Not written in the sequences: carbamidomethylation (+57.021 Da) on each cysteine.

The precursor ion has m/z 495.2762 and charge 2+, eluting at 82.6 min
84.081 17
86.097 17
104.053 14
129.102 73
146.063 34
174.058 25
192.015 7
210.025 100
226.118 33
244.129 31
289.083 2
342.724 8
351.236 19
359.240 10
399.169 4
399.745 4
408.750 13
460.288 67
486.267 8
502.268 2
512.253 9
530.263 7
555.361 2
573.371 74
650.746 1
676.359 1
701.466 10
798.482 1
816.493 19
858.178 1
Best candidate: (+42.01)-MDKLTLAR, probability 99%
Error: +0.3 ppm; Explained intensity: 65%; Cleavages seen: 5 of 7; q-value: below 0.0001; Source protein: Small ribosomal subunit protein eS28 (rps-28, Q95Y04); Location: 1-8; Taxon: Caenorhabditis elegans; Order not shown by the fragments: L6-R8
Ions assigned: 84.081 = immonium K-NH3; 86.097 = immonium L/I; 104.053 = immonium M; 146.063 = a1; 174.058 = b1; 244.129 = DK internal; 289.083 = b2; 342.724 = y6-NH3²⁺; 351.236 = y6²⁺; 359.240 = y3; 399.169 = b3-H2O; 399.745 = y7-H2O²⁺; 408.750 = y7²⁺; 460.288 = y4; 486.267 = precursor-H2O²⁺; 502.268 = a4; 512.253 = b4-H2O; 530.263 = b4; 555.361 = y5-H2O; 573.371 = y5; 701.466 = y6; 798.482 = y7-H2O; 816.493 = y7

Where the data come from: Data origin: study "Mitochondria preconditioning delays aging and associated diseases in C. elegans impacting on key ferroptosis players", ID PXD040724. The sample originates from Caenorhabditis elegans. Conditions of this sample: material: whole worms; extract: tryptic digest of worm lysate. The enzyme used for digestion was trypsin. Instrument of acquisition: Q Exactive.